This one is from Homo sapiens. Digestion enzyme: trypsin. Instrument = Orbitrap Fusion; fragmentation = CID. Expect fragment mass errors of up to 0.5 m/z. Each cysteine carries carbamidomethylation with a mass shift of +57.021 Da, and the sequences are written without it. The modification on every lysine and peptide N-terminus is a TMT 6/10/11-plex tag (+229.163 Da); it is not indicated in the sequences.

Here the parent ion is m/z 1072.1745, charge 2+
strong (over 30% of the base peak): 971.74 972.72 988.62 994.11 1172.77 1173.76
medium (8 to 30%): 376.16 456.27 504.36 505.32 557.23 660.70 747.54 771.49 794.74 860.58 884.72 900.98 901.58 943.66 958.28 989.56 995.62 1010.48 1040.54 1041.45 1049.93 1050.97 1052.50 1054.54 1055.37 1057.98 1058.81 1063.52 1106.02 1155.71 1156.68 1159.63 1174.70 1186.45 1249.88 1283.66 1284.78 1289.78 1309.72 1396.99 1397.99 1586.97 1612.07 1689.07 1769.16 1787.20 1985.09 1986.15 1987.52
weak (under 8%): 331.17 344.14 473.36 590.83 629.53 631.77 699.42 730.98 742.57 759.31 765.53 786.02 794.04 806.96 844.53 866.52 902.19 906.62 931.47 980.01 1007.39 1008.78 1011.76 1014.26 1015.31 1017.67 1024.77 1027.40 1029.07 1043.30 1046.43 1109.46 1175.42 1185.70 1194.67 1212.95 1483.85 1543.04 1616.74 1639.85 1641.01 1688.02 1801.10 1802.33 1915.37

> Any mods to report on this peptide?
Nope.

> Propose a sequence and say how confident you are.
IITGKPSGAISGVQK
Probability correct: 0.99

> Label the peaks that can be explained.
1172.77 = y10, 971.74 = b5, 988.62 = y8, 972.72 = b5 M+1, 1173.76 = y10 M+1, 900.98 = y14++, 943.66 = a5, 1063.52 = precursor-H2O++, 1155.71 = b7, 1586.97 = y12, 456.27 = b2, 884.72 = b14++, 860.58 = y6, 376.16 = y1, 747.54 = y5, 1283.66 = b9, 1396.99 = b10, 1284.78 = b9 M+1, 504.36 = y2, 989.56 = y8 M+1, 1397.99 = b10 M+1, 557.23 = b3, 1156.68 = b7 M+1, 1612.07 = a13, 844.53 = y13++, 1639.85 = b13, 1641.01 = b13 M+1, 1212.95 = b8, 1801.10 = y14, 1483.85 = b11, 765.53 = y11++, 1688.02 = y13, 931.47 = y7, 1194.67 = b8-H2O, 794.04 = y12++

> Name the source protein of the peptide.
Serine/threonine-protein kinase TBK1 (TBK1, Q9UHD2), residues 237 to 251.

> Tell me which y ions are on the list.
y1, y2, y5, y6, y7, y8, y10, y11, y12, y13 and y14.

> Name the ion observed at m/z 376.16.
It is y1 at m/z 376.16: the last residue (K), charge 1+.

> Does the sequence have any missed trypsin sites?
There are none.